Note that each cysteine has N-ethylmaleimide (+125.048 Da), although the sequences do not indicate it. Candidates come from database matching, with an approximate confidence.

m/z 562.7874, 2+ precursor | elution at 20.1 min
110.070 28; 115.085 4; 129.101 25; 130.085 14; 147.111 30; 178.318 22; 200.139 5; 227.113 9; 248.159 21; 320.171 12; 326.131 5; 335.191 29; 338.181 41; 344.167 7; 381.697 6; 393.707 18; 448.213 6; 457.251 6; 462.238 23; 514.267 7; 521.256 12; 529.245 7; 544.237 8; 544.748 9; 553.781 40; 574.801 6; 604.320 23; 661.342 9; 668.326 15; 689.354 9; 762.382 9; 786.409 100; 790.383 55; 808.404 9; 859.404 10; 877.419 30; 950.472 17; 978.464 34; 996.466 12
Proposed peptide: SRNVFGESTK (confident, 99%)
Modified residues: none
Backbone bonds with an ion: 6 of 9
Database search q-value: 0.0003
Precursor neutral mass: 1123.560 Da
Residues whose order the peaks leave open: S1-V4
Assigned peaks:
y1-H2O	129.101
y1-NH3	130.085
y1	147.111
b2-NH3	227.113
y2	248.159
y3	335.191
b4	457.251
y5	521.256
precursor-H2O^2	553.781
b5	604.320
b6	661.342
y6	668.326
b7	790.383
b8-H2O	859.404
b8	877.419
a9	950.472
b9	978.464

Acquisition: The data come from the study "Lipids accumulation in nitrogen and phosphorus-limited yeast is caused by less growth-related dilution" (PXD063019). Species in the dataset: Yarrowia lipolytica and Rhodotorula toruloides. The protease here was trypsin. Fragmented using HCD.